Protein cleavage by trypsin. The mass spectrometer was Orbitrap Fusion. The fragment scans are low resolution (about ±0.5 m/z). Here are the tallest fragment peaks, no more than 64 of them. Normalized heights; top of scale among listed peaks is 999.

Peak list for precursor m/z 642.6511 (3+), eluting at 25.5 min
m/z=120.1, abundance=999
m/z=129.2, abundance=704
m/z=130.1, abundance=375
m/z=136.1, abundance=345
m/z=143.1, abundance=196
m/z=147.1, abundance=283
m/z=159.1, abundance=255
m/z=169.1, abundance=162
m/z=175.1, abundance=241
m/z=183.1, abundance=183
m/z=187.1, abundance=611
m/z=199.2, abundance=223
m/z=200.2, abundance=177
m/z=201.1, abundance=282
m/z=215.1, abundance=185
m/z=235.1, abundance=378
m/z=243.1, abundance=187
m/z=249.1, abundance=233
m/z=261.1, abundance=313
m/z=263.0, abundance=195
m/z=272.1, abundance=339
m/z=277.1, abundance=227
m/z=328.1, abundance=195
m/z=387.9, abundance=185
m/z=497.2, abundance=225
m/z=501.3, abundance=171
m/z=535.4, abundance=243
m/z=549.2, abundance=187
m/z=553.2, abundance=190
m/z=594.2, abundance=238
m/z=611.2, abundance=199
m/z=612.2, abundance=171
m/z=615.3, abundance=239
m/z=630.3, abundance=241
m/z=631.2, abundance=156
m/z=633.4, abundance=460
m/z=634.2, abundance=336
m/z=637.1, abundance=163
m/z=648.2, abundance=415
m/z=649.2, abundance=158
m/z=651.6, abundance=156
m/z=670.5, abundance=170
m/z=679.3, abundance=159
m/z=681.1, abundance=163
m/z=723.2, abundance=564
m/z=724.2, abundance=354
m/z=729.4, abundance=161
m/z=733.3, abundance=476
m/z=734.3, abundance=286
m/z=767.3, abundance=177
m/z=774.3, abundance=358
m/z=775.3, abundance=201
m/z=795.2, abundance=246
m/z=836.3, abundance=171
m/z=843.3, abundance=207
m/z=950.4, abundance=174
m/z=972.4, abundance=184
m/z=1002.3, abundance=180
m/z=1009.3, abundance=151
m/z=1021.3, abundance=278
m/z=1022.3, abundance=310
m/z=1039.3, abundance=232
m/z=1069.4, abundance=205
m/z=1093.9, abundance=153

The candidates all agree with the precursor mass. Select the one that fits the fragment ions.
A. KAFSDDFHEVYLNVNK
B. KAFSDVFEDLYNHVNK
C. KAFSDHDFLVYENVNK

B: KAFSDVFEDLYNHVNK. Compare the matched b and y ions: 5 for A, 14 for B and 4 for C.

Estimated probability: 99%
Ions assigned: 120.1 -> F immonium | 129.2 -> y(1)-H2O | 648.2 -> b(6) | 774.3 -> y(6) | 136.1 -> Y immonium | 261.1 -> y(2) | 147.1 -> y(1) | 795.2 -> b(7) | 630.3 -> b(6)-H2O | 249.1 -> y(4)(2+) | 1039.3 -> b(9) | 497.2 -> y(4) | 775.3 -> y(6)+i | 611.2 -> y(5) | 549.2 -> b(5) | 243.1 -> y(2)-H2O | 387.9 -> y(6)(2+) | 1002.3 -> y(8) | 767.3 -> a(7) | 649.2 -> b(6)+i